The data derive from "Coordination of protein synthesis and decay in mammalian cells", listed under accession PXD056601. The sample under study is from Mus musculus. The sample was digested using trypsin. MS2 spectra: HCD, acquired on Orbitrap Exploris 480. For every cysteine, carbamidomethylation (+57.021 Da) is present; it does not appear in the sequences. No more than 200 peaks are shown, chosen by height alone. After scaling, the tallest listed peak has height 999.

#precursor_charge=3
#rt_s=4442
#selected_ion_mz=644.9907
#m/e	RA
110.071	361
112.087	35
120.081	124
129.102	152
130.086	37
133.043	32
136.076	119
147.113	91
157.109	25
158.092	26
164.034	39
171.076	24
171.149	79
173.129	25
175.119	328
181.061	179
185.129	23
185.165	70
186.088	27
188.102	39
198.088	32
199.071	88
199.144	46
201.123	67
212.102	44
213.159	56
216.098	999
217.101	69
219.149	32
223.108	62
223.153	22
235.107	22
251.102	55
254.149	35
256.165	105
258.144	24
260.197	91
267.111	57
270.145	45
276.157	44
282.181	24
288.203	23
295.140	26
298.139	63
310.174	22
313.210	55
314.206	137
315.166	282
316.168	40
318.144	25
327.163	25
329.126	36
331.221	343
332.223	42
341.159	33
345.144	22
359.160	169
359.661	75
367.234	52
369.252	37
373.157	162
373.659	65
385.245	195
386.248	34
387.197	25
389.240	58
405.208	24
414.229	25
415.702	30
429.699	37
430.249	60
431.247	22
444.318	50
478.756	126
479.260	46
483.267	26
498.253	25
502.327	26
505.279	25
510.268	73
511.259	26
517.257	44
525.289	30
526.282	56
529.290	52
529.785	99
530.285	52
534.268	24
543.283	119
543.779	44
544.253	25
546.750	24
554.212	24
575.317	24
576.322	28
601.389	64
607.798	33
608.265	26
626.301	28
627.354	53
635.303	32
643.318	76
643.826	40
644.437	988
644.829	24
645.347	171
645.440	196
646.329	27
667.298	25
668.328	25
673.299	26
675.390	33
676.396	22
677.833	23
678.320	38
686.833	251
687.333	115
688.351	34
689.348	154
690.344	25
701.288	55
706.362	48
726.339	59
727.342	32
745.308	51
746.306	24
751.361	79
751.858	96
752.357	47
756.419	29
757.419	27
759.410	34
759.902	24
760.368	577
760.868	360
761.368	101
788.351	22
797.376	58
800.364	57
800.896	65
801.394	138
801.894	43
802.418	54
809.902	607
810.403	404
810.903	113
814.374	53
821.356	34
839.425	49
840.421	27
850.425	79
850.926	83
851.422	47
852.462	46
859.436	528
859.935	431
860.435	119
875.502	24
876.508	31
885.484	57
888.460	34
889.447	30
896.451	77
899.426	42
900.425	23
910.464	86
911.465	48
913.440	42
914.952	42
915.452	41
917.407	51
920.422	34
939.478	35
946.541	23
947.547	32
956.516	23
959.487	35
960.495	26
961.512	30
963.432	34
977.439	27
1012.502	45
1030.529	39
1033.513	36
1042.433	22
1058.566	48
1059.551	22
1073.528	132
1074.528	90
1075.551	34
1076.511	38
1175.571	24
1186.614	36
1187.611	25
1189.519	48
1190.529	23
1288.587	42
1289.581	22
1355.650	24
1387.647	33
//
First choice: SQVVFSAEEHIYPDRR (confidence 0.99)
Modifications: none; Chemical formula: C85H129N25O27; Theoretical neutral mass: 1931.9490 Da; Mass error: +0.7 ppm; Intensity explained: 52%; Bond coverage: 11 of 15; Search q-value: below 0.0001
Ions assigned: 216.098: b2, 809.902: y13^2, 760.368: y12^2, 859.436: y14^2, 859.935: y14^2+i, 810.403: y13^2+i, 110.071: imm H, 760.868: y12^2+i, 331.221: y2, 175.119: y1, 315.166: b3, 686.833: y11^2, 801.394: y13-NH3^2, 478.756: y7^2, 120.081: imm F, 860.435: y14^2+2i, 543.283: y8^2, 136.076: imm Y, 687.333: y11^2+i, 810.903: y13^2+2i, 761.368: y12^2+2i, 751.858: y12-NH3^2, 199.071: b2-NH3, 850.926: y14-H2O^2+i, 171.149: int. VV-CO, 850.425: y14-H2O^2, 751.361: y12-H2O^2, 643.318: y10^2, 217.101: b2+i, 800.896: y13-H2O^2, 298.139: b3-NH3, 313.210: y2-H2O, 802.418: y6-NH3, 706.362: y5, 752.357: y12-NH3^2+i, 851.422: y14-H2O^2+2i, 479.260: y7^2+i, 199.144: int. VV, 801.894: y13-NH3^2+i, 914.952: y15-NH3^2, 332.223: y2+i, 915.452: y15-NH3^2+i, 643.826: y10^2+i, 316.168: b3+i, 188.102: a2, 678.320: y11-NH3^2, 939.478: y7-NH3, 112.087: imm R-NH3, 688.351: y5-H2O, 607.798: y9^2, 198.088: b2-H2O, 525.289: y4-H2O, 158.092: y1-NH3, 157.109: y1-H2O, 534.268: y8-H2O^2, 677.833: y11-H2O^2, 235.107: int. FS
Probable second peptide in the scan: HEM[Oxidation]PPHIYAITDTAYR, charge 3, m/z 644.31; its peaks: 267.111: b2, 510.268: y4, 726.339: y6, 745.308: b6, 839.425: y7, 910.464: y8, 1073.528: y9, 1186.614: y10